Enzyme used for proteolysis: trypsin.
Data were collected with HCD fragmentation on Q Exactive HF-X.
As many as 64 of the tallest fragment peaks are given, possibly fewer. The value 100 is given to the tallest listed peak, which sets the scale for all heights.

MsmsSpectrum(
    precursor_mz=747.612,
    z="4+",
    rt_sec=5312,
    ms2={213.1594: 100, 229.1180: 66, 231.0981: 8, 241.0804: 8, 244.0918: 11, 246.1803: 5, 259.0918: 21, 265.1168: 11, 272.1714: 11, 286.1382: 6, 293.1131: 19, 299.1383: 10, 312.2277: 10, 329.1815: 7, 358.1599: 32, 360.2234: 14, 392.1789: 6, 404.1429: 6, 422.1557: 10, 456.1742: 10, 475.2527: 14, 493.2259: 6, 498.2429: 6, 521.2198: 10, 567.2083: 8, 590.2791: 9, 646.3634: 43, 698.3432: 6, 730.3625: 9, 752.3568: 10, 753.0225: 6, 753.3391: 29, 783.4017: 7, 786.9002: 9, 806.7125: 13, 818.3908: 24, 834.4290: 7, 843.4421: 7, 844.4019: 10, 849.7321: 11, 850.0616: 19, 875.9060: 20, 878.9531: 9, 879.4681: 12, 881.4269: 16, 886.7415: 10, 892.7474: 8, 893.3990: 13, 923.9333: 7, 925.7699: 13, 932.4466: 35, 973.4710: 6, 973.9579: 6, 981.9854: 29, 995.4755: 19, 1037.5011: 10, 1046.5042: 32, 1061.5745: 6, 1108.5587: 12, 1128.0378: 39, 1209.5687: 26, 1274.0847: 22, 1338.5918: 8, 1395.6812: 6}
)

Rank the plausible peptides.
{"LVVEEYYEVLDHCSSILNKYDDNVK": "very high, 99%"}

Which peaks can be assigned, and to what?
y2 at 246.1803, y3 at 360.2234, y4 at 475.2527, y5 at 590.2791, y6 at 753.3391, y7 at 881.4269, y8 at 995.4755, y8^2 at 498.2429, y9 at 1108.5587, y14^2 at 818.3908, y15^2 at 875.9060, y16^2 at 932.4466, y17^2 at 981.9854, y18^2 at 1046.5042, y19^2 at 1128.0378, y19^3 at 752.3568, y20^2 at 1209.5687, y20^3 at 806.7125, y21^2 at 1274.0847, y21^3 at 849.7321, y22^2 at 1338.5918, y22^3 at 892.7474, y23^3 at 925.7699, b2 at 213.1594, b3 at 312.2277, y16-NH3^2 at 923.9333, y17-NH3^2 at 973.4710, y18-H2O^2 at 1037.5011, internal-VE at 229.1180, internal-EE-CO at 231.0981, internal-EE-H2O at 241.0804, internal-EE at 259.0918, internal-EY-CO at 265.1168, internal-EY at 293.1131, internal-VEE at 358.1599, internal-YEV at 392.1789, internal-EEY-H2O at 404.1429, internal-EEY at 422.1557, internal-EYY at 456.1742, internal-VEEY at 521.2198, y21^3+i at 850.0616

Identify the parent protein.
AH receptor-interacting protein (AIP, O00170), residues 242 to 266.